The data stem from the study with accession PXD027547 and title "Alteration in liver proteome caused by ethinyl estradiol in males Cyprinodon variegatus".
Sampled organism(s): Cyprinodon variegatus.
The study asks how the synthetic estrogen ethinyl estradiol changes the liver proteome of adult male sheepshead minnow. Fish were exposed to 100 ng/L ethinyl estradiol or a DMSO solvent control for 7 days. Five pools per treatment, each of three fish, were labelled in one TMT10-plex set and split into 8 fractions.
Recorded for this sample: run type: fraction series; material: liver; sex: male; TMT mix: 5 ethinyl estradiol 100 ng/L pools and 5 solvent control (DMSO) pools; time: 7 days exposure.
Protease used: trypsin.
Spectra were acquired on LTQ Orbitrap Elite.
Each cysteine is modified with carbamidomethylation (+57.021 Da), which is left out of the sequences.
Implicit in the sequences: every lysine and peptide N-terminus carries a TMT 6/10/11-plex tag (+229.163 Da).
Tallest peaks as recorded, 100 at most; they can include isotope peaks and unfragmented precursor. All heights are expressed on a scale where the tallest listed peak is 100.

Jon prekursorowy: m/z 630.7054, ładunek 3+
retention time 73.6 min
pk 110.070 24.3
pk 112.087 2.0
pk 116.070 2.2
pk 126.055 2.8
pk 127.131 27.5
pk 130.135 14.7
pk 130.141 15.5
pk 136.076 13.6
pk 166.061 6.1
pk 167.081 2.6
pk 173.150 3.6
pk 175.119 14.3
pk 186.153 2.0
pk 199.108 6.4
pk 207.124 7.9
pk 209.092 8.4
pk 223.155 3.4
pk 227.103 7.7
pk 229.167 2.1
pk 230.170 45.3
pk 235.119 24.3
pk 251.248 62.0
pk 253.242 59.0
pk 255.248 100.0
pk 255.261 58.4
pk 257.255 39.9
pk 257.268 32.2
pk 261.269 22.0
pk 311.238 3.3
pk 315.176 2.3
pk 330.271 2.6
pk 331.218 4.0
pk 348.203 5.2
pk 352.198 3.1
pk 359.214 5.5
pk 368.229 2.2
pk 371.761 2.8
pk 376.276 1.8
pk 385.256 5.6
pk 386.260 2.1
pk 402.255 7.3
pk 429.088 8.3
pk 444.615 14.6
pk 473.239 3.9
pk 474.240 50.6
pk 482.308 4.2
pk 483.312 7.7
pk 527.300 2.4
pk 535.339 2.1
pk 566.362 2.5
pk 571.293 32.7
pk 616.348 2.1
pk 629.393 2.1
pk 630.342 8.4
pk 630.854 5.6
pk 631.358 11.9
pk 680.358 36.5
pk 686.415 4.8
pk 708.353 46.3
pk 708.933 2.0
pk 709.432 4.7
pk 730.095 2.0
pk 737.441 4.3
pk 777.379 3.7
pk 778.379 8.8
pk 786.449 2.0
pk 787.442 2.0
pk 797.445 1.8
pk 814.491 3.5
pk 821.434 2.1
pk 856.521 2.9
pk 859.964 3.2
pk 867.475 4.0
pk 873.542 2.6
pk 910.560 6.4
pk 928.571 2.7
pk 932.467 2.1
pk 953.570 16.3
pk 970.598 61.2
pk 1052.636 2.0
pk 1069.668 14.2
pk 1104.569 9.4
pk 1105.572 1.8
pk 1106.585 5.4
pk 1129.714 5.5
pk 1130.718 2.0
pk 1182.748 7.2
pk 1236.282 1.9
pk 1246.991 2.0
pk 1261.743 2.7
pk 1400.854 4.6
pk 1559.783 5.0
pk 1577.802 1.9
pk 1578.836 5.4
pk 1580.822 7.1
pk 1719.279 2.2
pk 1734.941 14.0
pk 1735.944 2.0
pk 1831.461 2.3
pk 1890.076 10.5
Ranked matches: {"EDPHIVPGIGNKR": "very strong"}
Modifications: only the fixed ones
Theoretical neutral mass: 1889.0889 Da
Source protein: Cytochrome c oxidase subunit 5B, mitochondrial (A0A3Q2CEI9)
Residues: 72-84
Species: Cyprinodon variegatus
Order taken from the database: G8-K12
Ions assigned:
ion	m/z
y(1) +R	175.119
y(6)	873.542
y(7) +P	970.598
y(8) +V	1069.668
y(8)++	535.339
y(9) +I	1182.748
y(11)++ +PH	708.933
b(1) +E	359.214
b(2) +D	474.240
b(3) +P	571.293
b(4) +H	708.353
b(5) +I	821.434
y(4)-NH3	686.415
y(6)-NH3	856.521
y(7)-NH3	953.570
y(8)-NH3	1052.636
a(1)	331.218
a(4)	680.358
internal-PHI	348.203
imm. H	110.070
imm. R-NH3	112.087
intact tag	230.170
tag reporter	127.131
tag reporter	130.135
tag reporter	130.141